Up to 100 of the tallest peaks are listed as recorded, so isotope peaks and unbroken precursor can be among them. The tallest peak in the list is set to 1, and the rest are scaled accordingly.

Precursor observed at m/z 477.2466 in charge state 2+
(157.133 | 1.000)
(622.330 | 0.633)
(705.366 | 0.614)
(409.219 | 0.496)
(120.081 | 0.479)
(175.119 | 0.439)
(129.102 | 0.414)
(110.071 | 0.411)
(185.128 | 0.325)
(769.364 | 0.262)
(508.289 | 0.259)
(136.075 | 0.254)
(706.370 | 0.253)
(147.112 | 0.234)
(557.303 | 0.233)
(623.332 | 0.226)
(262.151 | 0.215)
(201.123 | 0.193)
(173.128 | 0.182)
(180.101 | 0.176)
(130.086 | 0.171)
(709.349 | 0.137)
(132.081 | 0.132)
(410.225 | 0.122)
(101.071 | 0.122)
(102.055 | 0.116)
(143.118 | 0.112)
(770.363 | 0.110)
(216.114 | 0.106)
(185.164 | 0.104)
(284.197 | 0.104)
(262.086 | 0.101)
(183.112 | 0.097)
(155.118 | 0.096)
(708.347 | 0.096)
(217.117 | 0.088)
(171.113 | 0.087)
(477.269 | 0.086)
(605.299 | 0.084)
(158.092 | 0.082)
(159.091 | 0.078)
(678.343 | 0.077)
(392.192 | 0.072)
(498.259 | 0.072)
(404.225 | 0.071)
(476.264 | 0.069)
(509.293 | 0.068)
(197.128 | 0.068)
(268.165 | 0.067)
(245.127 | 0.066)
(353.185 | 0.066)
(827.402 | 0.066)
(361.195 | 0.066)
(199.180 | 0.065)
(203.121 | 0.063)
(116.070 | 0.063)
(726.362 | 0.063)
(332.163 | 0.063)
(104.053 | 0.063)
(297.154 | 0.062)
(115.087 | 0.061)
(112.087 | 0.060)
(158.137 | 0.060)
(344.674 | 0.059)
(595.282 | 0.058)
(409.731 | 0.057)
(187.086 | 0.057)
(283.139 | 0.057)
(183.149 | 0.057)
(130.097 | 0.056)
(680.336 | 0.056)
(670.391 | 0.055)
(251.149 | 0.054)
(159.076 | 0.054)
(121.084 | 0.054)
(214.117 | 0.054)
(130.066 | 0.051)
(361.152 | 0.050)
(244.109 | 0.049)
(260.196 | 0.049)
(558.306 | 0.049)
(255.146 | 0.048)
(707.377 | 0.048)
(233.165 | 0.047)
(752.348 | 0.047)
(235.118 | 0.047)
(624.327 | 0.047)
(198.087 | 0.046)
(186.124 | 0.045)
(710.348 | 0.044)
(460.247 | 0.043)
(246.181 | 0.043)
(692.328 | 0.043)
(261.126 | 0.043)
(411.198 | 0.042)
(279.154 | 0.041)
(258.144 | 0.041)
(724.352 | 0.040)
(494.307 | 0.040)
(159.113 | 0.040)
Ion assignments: 175.119 = y1 +R | 262.151 = y2 +S | 409.219 = y3 +F | 508.289 = y4 +V | 622.330 = y5 +N | 769.364 = y6 +M[+15.9949] | 185.128 = b2 +AL | 332.163 = b3 +M[+15.9949] | 158.092 = y1-NH3 | 245.127 = y2-NH3 | 392.192 = y3-NH3 | 605.299 = y5-NH3 | 705.366 = y6-CH4SO | 268.165 = b3-CH4SO | 157.133 = a2 | 361.152 = int M[+15.9949]NV | 104.053 = M immonium | 112.087 = R-NH3 immonium | 120.081 = F immonium | 121.084 = F immonium iso1 | 158.137 = a2 iso1 | 410.225 = y3 iso1 | 509.293 = y4 iso1 | 623.332 = y5 iso1 | 706.370 = y6-CH4SO iso1 | 707.377 = y6-CH4SO iso2 | 770.363 = y6 iso1
Top hit: ALM[+15.9949]NVFSR (confidence 99%)
Monoisotopic mass: 952.4800 Da
Precursor mass error: -1.5 ppm
Intensity explained: 49%
Cleavages seen: 6 of 7
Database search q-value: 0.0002
Organism: Drosophila melanogaster
Precursor neutral mass: 952.479 Da
Specificity: one end was not made by the enzyme

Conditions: In terms of species, the sample is from Drosophila melanogaster. Proteolytic enzyme: trypsin. The measurements used Q Exactive as the mass spectrometer and HCD for fragmentation.